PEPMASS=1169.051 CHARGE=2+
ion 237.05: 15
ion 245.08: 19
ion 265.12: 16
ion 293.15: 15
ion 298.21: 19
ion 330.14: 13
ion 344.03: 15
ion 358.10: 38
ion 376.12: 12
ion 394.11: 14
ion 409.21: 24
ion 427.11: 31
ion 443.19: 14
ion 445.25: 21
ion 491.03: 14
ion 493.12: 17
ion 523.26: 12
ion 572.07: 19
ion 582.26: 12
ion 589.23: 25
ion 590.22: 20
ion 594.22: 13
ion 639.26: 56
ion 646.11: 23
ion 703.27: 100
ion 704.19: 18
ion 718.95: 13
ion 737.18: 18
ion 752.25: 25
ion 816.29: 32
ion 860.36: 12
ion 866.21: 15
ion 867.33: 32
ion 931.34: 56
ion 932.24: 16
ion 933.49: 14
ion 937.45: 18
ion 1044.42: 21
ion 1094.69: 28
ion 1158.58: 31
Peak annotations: b_2 at 245.08; b_3 at 344.03; b_4-H2O at 427.11; b_4 at 445.25; y_5 at 589.23; y_6 at 646.11; y_7 at 703.27; y_7 iso1 at 704.19; b_6 at 737.18; y_8 at 816.29; b_7 at 866.21; y_9 at 931.34; y_9 iso1 at 932.24; b_8 at 937.45; y_10 at 1044.42; y_11 at 1158.58
Leading candidate: EDVTYEEAIENIDIGGPGM(ox)LR
Match confidence: 99%
Chemical formula: C99H157N25O38S; Intensity explained: 49%; Bonds covered: 13 of 20; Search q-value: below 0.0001; Source protein: Bifunctional purine biosynthesis protein PurH (purH, P12048); Organism: Bacillus subtilis; Residues whose order the peaks leave open: E1-D2, Y5-E6, I9-E10, P17-R21

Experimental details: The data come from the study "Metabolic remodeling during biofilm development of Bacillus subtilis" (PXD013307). The origin of the sample is Bacillus subtilis subsp. subtilis NCIB 3610 = ATCC 6051 = DSM 10. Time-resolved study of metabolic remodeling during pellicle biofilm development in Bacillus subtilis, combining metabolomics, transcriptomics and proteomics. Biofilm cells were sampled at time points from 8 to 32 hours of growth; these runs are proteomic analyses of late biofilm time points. Recorded for this sample: strain: NCIB 3610; material: pellicle biofilm cells; time: 28 h. For digestion, trypsin was used. Tandem mass spectra were obtained by HCD. Fragment tolerance: 0.5 m/z.